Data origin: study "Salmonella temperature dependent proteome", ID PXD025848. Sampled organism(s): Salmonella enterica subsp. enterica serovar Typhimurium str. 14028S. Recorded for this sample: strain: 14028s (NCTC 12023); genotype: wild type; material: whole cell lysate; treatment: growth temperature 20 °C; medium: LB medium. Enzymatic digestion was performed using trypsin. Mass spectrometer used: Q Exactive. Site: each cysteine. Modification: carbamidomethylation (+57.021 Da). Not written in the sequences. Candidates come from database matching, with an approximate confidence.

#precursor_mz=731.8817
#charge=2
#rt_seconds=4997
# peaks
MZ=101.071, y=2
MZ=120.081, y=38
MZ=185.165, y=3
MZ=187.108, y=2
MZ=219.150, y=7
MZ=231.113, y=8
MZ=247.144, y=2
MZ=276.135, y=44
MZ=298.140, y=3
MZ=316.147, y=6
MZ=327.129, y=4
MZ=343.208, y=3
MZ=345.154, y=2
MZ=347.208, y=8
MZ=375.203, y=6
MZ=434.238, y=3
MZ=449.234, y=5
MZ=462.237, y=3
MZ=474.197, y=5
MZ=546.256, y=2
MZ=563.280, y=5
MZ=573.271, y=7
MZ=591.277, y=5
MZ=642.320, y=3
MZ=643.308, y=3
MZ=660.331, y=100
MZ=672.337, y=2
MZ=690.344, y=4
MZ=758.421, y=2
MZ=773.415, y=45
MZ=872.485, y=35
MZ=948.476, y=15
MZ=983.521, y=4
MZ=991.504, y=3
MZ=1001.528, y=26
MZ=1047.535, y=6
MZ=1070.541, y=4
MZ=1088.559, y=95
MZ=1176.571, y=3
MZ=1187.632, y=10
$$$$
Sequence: GAFVSEVLPNSGSAK
Assignment confidence: 99%
Calculated mass: 1461.7464 Da
Share of listed intensity explained: 88%
Bonds covered: 8 of 14
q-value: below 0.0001
Precursor neutral mass: 1461.749 Da
Order not fixed by the main ion series: G1-F3, S11-K15
Labelled peaks: 101.071 -> a2, 120.081 -> imm(F), 187.108 -> int(VS), 219.150 -> int(FV-CO), 247.144 -> int(FV), 276.135 -> b3, 347.208 -> a4, 375.203 -> b4, 434.238 -> a5, 449.234 -> y5, 462.237 -> b5, 546.256 -> y6-NH3, 563.280 -> y6, 573.271 -> b6-H2O, 591.277 -> b6, 642.320 -> y7-H2O, 643.308 -> y7-NH3, 660.331 -> y7, 672.337 -> b7-H2O, 690.344 -> b7, 773.415 -> y8, 872.485 -> y9, 983.521 -> y10-H2O, 1001.528 -> y10, 1070.541 -> y11-H2O, 1088.559 -> y11, 1187.632 -> y12